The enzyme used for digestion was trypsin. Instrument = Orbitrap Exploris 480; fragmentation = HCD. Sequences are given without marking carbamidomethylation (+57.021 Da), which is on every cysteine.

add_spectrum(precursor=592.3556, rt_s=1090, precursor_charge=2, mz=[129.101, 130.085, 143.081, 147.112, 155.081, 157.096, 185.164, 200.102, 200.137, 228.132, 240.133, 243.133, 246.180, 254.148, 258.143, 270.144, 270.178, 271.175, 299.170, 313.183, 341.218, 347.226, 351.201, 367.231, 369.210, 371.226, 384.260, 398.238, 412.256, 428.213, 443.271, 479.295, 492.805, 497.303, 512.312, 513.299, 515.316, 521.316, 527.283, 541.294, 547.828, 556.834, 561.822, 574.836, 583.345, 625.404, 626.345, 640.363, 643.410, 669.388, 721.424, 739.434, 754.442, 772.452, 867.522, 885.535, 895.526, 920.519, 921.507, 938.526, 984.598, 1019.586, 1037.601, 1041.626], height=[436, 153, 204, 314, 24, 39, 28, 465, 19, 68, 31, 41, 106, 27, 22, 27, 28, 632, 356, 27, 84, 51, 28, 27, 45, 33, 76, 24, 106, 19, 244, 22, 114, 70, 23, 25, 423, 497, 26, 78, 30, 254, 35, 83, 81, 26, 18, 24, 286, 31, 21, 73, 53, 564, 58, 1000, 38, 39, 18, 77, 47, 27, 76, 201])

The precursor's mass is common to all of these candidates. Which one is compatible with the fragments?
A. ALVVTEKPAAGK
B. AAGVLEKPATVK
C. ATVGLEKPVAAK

B - AAGVLEKPATVK. Per candidate, the matched b and y ions number 4 for A, 21 for B and 4 for C.

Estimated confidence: very strong, 99%
What each peak is:
y1-H2O 129.101
y1-NH3 130.085
b2 143.081
y1 147.112
int. GV 157.096
b3 200.102
int. AGV 228.132
int. EK-H2O 240.133
int. LE 243.133
y2 246.180
int. EK 258.143
int. PAT 270.144
int. GVL 270.178
a4 271.175
b4 299.170
int. AGVL 341.218
y3 347.226
int. PATV 369.210
int. LEK 371.226
a5 384.260
int. KPAT 398.238
b5 412.256
y8²⁺ 443.271
y9²⁺ 492.805
y5-H2O 497.303
y10-H2O²⁺ 512.312
a6 513.299
y5 515.316
y10²⁺ 521.316
b6 541.294
y11-H2O²⁺ 547.828
y11²⁺ 556.834
parent-H2O²⁺ 583.345
y6-H2O 625.404
y6 643.410
b7 669.388
y7-H2O 754.442
y7 772.452
y8-H2O 867.522
y8 885.535
b10-H2O 920.519
b10-NH3 921.507
b10 938.526
y9 984.598
b11-H2O 1019.586
b11 1037.601
y10 1041.626